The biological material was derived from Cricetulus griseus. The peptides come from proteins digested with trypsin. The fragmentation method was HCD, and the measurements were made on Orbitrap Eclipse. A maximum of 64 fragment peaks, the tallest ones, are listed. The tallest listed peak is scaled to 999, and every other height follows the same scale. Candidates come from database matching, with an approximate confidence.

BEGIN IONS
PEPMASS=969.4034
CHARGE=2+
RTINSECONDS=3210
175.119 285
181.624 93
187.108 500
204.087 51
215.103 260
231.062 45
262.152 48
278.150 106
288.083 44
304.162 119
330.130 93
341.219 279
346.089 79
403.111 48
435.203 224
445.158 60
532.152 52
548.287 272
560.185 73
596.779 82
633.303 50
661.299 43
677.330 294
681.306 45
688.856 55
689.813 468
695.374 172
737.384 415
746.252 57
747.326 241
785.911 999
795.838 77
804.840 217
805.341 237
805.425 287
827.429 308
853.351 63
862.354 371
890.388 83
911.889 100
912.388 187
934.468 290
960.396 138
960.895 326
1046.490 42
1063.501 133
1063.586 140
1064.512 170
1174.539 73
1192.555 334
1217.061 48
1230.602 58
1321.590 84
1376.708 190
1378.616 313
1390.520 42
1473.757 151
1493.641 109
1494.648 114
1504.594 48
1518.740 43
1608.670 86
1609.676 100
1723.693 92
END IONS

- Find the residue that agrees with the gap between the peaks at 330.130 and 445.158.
  That is a gap of 115.028, so it matches aspartate (D) (residue mass 115.027).

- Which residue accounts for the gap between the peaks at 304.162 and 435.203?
  Observed difference: 131.041. Matching residue: methionine (M). Residue mass: 131.040.

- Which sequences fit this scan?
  {"DVDDDGEEEEKELMER": "99%"}

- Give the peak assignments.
  a2 187.11, y11(2+) 689.81, y14(2+) 862.35, y9 1192.56, parent-NH3(2+) 960.90, y11 1378.62, y5 677.33, y7 934.47, y6 805.43, y1 175.12, y4 548.29, b2 215.10, y12(2+) 747.33, y13(2+) iso1 805.34, y3 435.20, y13(2+) 804.84, y15(2+) iso1 912.39, y8 iso1 1064.51, parent-H2O(2+) 960.40, y8 1063.50, y2 304.16, y12 iso1 1494.65, y12 1493.64, y15(2+) 911.89, y13 iso1 1609.68, b3 330.13, y14 1723.69, y13 1608.67, y10 1321.59, y9(2+) 596.78, int. DDD 346.09, y13-H2O(2+) 795.84, y9-H2O 1174.54, b5 560.19, y14-H2O(2+) 853.35, b4 445.16, b7 746.25, int. DDDG 403.11, int. DD 231.06, y11-NH3(2+) 681.31, int. DDG 288.08, y10(2+) 661.30, b12 1390.52, y8-NH3 1046.49

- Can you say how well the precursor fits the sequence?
  Against the calculated m/z of 969.3995, the error is +4.0 ppm.

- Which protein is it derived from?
  ATP-binding cassette sub-family F member 1 (Abcf1, A0A9J7J6T0), residues 86 to 101.

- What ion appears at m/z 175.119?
  The peak at m/z 175.119 comes from y1, that is, the last residue (R), charge 1+.